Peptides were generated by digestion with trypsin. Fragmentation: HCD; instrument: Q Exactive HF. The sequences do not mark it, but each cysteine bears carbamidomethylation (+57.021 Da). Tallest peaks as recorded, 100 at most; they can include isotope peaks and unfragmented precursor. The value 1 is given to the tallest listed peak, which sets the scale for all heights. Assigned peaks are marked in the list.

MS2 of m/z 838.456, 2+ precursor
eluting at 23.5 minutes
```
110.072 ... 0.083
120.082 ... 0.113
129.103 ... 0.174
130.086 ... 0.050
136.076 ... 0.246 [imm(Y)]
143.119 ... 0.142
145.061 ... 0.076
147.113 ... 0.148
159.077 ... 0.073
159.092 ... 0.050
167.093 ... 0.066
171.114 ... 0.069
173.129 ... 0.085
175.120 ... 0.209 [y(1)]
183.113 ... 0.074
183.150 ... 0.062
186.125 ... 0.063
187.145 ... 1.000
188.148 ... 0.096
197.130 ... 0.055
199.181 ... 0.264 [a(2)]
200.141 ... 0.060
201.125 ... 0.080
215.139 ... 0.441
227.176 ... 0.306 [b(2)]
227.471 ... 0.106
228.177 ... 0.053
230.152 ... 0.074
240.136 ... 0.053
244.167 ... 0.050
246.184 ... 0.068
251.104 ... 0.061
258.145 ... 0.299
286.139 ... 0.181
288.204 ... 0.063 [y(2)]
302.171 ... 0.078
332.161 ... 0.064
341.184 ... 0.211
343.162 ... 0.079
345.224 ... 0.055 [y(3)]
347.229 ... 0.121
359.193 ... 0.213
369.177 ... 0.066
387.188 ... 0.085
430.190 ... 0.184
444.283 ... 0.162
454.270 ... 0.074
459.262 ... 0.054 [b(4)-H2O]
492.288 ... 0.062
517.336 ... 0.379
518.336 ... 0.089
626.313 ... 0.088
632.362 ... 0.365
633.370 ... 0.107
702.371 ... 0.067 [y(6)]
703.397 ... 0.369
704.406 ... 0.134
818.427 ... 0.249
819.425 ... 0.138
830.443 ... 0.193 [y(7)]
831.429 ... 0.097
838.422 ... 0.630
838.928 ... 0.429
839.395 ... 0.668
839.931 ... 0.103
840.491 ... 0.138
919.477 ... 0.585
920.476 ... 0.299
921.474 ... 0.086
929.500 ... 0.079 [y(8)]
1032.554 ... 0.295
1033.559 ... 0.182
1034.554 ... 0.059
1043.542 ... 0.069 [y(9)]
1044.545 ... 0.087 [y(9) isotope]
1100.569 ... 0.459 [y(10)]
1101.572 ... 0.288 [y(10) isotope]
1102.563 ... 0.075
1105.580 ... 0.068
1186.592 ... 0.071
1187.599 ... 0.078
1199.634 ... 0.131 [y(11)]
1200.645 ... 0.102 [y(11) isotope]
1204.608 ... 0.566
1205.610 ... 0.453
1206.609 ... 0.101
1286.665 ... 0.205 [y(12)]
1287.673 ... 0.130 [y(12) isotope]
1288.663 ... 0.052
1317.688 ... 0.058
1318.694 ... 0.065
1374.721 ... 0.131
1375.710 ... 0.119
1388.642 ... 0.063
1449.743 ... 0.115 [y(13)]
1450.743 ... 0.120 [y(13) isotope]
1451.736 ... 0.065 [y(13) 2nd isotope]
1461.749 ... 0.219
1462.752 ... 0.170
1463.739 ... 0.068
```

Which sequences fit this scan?
ILYSVGNVQEEVGLR (confident, 99%)

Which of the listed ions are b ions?
b2.

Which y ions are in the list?
y1, y2, y3, y6, y7, y8, y9, y10, y11, y12 and y13.